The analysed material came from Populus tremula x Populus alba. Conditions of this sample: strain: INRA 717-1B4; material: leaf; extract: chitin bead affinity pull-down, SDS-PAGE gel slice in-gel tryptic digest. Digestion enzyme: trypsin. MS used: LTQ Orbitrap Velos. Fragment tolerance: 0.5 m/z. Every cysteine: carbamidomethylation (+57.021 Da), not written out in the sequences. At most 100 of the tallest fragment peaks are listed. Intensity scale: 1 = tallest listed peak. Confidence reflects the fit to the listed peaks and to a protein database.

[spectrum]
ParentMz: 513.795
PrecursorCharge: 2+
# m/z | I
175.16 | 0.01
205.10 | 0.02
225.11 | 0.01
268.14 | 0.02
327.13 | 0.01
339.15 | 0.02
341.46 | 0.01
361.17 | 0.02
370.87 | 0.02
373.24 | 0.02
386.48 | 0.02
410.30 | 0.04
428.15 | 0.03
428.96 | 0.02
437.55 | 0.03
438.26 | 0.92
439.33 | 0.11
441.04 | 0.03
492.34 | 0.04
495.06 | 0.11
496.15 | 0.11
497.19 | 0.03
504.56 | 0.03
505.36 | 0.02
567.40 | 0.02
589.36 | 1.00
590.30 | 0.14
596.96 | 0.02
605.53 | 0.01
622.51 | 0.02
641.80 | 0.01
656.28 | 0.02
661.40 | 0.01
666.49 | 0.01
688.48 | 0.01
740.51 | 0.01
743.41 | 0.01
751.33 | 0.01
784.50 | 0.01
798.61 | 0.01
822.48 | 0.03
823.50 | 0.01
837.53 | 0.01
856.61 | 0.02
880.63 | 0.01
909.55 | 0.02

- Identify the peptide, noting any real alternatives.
  VAPAVPSTVSV (0.99)

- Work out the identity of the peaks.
  y2 205.10; y5 492.34; y6 589.36; b5 438.26; b9 822.48; a5 410.30; b5 isotope 439.33; y6 isotope 590.30; b9 isotope 823.50

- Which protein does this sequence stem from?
  FtsH-like protein Pftf (D5086_0000041490, A0A4U5QYB7), residues 728 to 738 (shared; other genes: 1).

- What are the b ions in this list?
  b5 and b9.

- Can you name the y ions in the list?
  y2, y5 and y6.